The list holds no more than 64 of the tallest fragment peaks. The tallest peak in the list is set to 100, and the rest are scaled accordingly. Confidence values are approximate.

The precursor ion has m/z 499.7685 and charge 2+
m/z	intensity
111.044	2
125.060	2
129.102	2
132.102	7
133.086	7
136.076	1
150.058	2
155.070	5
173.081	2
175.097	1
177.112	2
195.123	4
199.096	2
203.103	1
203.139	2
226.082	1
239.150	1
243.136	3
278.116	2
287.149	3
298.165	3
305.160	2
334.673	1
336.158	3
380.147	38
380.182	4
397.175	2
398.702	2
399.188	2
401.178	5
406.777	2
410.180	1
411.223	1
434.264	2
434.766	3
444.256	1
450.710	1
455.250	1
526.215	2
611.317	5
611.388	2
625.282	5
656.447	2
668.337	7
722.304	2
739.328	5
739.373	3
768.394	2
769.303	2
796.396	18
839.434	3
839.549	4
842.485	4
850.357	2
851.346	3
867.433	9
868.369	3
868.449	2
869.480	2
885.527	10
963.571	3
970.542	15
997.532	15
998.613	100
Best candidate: REDPIGAGAL
Chance of being right: 0.99
Also possible: n/a
Mods: none
Formula: C42H71N13O15
Calculated monoisotopic mass: 997.5193 Da
Intensity explained: 17%
Bond coverage: 6 of 9
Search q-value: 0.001
Source protein: NADH-ubiquinone oxidoreductase chain 6 (MT-ND6, P03923)
Organism: Homo sapiens
Ion assignments: y1 at 132.102 | y2 at 203.139 | b6++ at 334.673 | b8++ at 398.702 | b3 at 401.178 | b5 at 611.317 | b6 at 668.337 | b7 at 739.373 | b8 at 796.396 | a9 at 839.434 | b9 at 867.433
Likely co-fragmented peptide: VPDSPENEL, charge 2, m/z 500.24; its peaks: b4 at 399.188 | b6 at 625.282 | b7 at 739.328 | b8 at 868.369

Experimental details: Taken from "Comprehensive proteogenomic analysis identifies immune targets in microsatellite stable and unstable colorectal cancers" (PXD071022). The sample is from Homo sapiens. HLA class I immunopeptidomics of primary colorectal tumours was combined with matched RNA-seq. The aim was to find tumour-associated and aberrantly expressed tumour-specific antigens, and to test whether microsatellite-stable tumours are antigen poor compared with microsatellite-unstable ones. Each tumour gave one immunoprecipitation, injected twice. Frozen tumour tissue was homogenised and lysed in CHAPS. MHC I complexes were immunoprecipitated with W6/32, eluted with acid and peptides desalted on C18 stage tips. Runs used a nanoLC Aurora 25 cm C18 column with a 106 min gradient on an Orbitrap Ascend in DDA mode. Sample conditions: material: primary tumor tissue (large intestine); clinical group: colorectal adenocarcinoma; extract: HLA class I peptides (W6/32 immunoprecipitation). The peptides went into the measurement without being digested by a protease. The mass spectrometer was Orbitrap Ascend.